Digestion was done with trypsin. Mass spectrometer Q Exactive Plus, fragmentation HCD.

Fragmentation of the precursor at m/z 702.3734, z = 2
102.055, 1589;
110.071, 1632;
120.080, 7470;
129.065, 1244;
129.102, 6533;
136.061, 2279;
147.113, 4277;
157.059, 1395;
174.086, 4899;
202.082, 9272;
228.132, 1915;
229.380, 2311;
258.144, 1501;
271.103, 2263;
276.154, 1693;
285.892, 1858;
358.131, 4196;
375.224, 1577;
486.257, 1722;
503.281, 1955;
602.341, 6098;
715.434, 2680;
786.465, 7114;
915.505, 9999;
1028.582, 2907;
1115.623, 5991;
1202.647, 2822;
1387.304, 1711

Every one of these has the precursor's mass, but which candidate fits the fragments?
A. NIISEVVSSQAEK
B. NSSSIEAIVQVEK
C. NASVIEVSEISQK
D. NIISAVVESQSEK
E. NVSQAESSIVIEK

Result: B, NSSSIEAIVQVEK. Match counts for b and y ions: 3 for A, 12 for B, 1 for C, 3 for D and 2 for E.

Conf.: 99%
Assigned peaks: 147.113 (y1) | 276.154 (y2) | 375.224 (y3) | 503.281 (y4) | 602.341 (y5) | 715.434 (y6) | 786.465 (y7) | 915.505 (y8) | 1028.582 (y9) | 1115.623 (y10) | 1202.647 (y11) | 202.082 (b2) | 129.102 (y1-H2O) | 258.144 (y2-H2O) | 486.257 (y4-NH3) | 271.103 (b3-H2O) | 358.131 (b4-H2O) | 174.086 (a2) | 228.132 (int(VQ)) | 102.055 (imm. E)